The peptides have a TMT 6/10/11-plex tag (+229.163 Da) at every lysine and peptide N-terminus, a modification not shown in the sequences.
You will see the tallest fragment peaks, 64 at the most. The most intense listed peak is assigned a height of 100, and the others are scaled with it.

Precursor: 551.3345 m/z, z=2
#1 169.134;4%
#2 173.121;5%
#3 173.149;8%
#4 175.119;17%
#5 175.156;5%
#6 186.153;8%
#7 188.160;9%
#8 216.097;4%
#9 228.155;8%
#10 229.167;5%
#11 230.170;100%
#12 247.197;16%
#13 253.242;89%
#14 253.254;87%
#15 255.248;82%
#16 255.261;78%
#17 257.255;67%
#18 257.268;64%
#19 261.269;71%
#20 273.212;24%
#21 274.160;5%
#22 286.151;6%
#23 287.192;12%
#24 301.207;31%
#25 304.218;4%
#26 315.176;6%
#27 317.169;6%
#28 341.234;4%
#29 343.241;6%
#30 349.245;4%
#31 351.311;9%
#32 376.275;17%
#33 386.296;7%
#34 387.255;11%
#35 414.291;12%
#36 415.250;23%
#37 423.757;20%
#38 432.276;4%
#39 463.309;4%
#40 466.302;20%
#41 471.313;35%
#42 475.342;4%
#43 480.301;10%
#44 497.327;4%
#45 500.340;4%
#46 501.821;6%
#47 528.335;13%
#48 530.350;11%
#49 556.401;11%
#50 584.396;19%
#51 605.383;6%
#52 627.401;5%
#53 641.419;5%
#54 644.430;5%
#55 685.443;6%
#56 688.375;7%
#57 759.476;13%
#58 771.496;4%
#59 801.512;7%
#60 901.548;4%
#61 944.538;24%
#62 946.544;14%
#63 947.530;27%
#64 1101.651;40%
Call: AIGITNQR
Estimated confidence: highly likely, 90%
Mods: only the fixed ones
Theoretical neutral mass: 1100.6505 Da
Backbone bonds with an ion: 6 of 7
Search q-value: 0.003
Neutral mass: 1100.654 Da
Residues the ladder does not order: N6-Q7
Matched peaks:
| m/z | ion |
|---|---|
| 230.170 | tag ion |
| 1101.651 | precursor |
| 471.313 | b3 |
| 301.207 | b1 |
| 273.212 | a1 |
| 584.396 | b4 |
| 175.119 | y1 |
| 414.291 | b2 |
| 556.401 | a4 |
| 688.375 | y6 |
| 386.296 | a2 |
| 286.151 | y2-NH3 |
| 685.443 | b5 |

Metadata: Taxonomy: Lathyrus oleraceus subsp. oleraceus. The sample: material: seed protein isolate. The proteins were cleaved with trypsin. The measurements were made on Q Exactive.